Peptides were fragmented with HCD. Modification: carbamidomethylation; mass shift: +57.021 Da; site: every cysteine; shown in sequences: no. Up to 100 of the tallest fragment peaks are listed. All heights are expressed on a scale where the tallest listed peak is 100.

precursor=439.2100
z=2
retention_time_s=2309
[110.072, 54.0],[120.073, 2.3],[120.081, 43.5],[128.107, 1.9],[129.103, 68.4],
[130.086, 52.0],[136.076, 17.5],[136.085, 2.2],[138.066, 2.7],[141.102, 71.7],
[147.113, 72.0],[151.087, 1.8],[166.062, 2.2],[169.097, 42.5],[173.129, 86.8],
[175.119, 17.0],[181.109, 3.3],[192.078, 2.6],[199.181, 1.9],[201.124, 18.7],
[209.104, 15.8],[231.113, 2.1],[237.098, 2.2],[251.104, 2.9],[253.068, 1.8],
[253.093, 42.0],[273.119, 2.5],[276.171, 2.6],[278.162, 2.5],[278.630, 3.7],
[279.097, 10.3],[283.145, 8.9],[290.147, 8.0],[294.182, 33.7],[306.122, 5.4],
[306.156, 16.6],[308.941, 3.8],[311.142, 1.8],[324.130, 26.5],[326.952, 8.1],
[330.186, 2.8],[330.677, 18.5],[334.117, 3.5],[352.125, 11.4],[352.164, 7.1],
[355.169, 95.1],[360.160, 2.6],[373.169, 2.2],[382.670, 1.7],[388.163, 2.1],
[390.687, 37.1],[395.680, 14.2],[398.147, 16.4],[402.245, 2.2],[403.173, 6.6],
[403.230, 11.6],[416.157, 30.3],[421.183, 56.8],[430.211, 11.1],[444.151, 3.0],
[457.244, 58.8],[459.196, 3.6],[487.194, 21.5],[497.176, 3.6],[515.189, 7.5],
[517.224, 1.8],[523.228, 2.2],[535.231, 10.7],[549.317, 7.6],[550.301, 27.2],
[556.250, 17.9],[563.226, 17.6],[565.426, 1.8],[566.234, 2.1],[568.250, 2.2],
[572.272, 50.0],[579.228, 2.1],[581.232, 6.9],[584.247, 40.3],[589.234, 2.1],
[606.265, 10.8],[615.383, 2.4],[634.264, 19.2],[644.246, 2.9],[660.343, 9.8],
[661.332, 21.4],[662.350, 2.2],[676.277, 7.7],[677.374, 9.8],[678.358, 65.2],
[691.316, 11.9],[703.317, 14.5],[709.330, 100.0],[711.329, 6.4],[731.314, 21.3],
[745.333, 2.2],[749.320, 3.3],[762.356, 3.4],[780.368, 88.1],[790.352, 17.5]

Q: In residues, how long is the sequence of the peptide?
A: A total of 7 residues.

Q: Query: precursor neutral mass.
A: 876.405 Da, calculated as (m/z − 1.00728) × 2.

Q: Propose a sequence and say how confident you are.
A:
- PAHDYFK (0.90)

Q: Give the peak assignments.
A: 110.072 = H immonium | 120.081 = F immonium | 129.103 = y_1-H2O | 130.086 = y_1-NH3 | 136.076 = Y immonium | 141.102 = a_2 | 147.113 = y_1 | 151.087 = b_2-H2O | 169.097 = b_2 | 181.109 = internal AH-CO | 209.104 = internal AH | 251.104 = internal DY-CO | 253.093 = internal HD | 276.171 = y_2-H2O | 278.162 = a_3 | 279.097 = internal DY | 283.145 = internal YF-CO | 294.182 = y_2 | 306.156 = b_3 | 311.142 = internal YF | 324.130 = internal AHD | 355.169 = y_5^2 | 390.687 = y_6^2 | 403.173 = b_4-H2O | 416.157 = internal HDY | 421.183 = b_4 | 430.211 = p-H2O^2 | 457.244 = y_3 | 487.194 = internal AHDY | 556.250 = a_5 | 563.226 = internal HDYF | 566.234 = b_5-H2O | 572.272 = y_4 | 584.247 = b_5 | 691.316 = y_5-H2O | 703.317 = a_6 | 709.330 = y_5 | 731.314 = b_6 | 762.356 = y_6-H2O | 780.368 = y_6

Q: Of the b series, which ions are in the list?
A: b2, b3, b4, b5 and b6.

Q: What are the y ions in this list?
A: y1, y2, y3, y4, y5 and y6.

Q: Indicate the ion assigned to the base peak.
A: The annotation at m/z 709.330 is y_5, which stands for the last 5 residues (HDYFK), charge 1+.

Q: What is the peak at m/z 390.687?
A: The peak at m/z 390.687 is y_6^2: the last 6 residues (AHDYFK), charge 2+.